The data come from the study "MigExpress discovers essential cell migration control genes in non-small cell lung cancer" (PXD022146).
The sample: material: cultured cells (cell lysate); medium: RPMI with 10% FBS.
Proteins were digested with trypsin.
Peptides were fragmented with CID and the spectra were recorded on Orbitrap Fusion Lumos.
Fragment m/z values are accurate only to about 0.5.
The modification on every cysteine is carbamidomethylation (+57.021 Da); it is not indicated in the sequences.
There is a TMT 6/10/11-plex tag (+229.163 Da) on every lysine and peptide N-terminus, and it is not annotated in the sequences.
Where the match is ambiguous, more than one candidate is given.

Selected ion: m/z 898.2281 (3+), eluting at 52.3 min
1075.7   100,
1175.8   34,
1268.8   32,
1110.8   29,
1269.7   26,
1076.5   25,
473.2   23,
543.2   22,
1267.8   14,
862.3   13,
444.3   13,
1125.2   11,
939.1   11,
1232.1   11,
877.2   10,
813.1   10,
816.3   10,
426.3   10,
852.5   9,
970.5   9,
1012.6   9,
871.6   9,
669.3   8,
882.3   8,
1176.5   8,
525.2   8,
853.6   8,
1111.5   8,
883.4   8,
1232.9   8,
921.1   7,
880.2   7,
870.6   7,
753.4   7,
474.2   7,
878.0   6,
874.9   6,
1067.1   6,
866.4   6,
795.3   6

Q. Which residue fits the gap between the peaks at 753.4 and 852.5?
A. The residue matching the gap of 99.1 is valine (V), residue mass 99.1.

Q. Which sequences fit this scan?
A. ITVPLVSEVQIAQLRFPVPK
Posterior probability: 99%

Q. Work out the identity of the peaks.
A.
  426.3 b2-H2O
  444.3 b2
  473.2 y2
  474.2 y2 iso1
  525.2 b3-H2O
  543.2 b3
  669.3 y4
  753.4 b5
  795.3 b13-H2O(2+)
  813.1 y12(2+)
  816.3 y5
  852.5 b6
  921.1 y14(2+)
  939.1 b15(2+)
  970.5 y15(2+)
  1012.6 b16(2+)
  1075.7 y17(2+)
  1110.8 b18(2+)
  1125.2 y18(2+)
  1175.8 y19(2+)

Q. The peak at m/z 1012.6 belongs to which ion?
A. It is b16(2+) at m/z 1012.6: the first 16 residues (ITVPLVSEVQIAQLRF), charge 2+.

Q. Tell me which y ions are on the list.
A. y2, y4, y5, y12, y14, y15, y17, y18 and y19.